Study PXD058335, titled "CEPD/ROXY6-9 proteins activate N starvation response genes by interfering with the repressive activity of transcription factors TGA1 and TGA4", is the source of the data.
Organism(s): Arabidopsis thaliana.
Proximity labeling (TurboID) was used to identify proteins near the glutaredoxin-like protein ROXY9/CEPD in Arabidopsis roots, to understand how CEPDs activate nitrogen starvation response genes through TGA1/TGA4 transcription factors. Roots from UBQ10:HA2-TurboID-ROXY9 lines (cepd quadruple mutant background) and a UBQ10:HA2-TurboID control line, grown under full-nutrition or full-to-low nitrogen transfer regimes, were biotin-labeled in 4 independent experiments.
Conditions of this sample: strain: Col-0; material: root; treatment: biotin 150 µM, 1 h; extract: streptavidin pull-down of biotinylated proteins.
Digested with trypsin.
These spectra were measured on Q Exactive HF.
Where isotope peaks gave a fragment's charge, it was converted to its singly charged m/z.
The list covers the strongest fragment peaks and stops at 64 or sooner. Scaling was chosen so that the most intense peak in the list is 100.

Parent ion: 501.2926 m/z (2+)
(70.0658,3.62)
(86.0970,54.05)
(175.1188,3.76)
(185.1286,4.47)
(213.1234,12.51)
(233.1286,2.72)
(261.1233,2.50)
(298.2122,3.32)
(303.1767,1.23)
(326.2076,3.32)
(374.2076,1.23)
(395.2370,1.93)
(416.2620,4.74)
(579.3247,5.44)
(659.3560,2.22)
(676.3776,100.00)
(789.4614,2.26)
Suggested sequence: [+27.9949]-ALLPYLQR
Posterior probability: 80%
Next best: something else - 20%
Observed mass: 1000.571 Da
Annotation:
imm P: 70.07
imm L/I: 86.10
y1: 175.12
a2: 185.13
b2: 213.12
int(PY-CO): 233.13
int(PY): 261.12
a3: 298.21
y2: 303.18
b3: 326.21
int(LPY): 374.21
y6(2+): 395.24
y3: 416.26
y4: 579.32
y5-NH3: 659.36
y5: 676.38
y6: 789.46